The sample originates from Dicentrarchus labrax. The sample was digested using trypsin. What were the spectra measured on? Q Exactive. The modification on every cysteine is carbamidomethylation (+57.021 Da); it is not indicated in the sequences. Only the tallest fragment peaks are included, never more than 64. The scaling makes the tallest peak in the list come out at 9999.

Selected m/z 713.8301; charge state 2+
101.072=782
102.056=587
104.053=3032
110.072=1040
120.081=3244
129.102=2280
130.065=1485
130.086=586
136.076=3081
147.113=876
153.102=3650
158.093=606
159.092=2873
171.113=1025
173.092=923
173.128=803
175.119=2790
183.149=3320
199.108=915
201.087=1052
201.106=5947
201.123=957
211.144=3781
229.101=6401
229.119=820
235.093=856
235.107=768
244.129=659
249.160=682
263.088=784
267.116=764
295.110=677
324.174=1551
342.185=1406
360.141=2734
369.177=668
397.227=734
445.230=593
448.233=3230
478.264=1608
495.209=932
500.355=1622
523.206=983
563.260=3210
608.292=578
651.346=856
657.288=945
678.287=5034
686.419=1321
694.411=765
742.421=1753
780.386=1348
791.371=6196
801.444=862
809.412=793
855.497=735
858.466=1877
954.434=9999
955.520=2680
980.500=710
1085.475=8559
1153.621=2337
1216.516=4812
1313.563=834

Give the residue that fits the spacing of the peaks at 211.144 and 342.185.
With a residue mass of 131.040, methionine (M) matches the gap of 131.041.

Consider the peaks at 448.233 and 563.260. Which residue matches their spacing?
A gap of 115.027 fits aspartate (D), residue mass 115.027.

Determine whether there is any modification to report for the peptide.
No, none.

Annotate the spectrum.
175.119 y1 +R, 448.233 y3 +CL, 563.260 y4 +D, 678.287 y5 +D, 791.371 y6 +I, 954.434 y7 +Y, 1085.475 y8 +M, 1216.516 y9 +M, 1313.563 y10 +P, 657.288 y10++, 211.144 b2 +LP, 342.185 b3 +M, 158.093 y1-NH3, 324.174 b3-H2O, 183.149 a2, 201.106 PM-CO internal, 201.123 ID-CO internal, 229.101 PM internal, 229.119 ID internal, 235.093 MM-CO internal, 263.088 MM internal, 267.116 MY-CO internal, 295.110 MY internal, 360.141 PMM internal, 523.206 PMMY internal, 104.053 imm(M), 136.076 imm(Y)

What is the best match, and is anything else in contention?
LPMMYIDDCLR (firm, 99%)

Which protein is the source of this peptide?
L-threonine 3-dehydrogenase, mitochondrial (LOC127378825, A0A8C4IHG3), residues 277 to 287 (not unique: other genes encoding it, 1).

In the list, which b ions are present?
b2 and b3.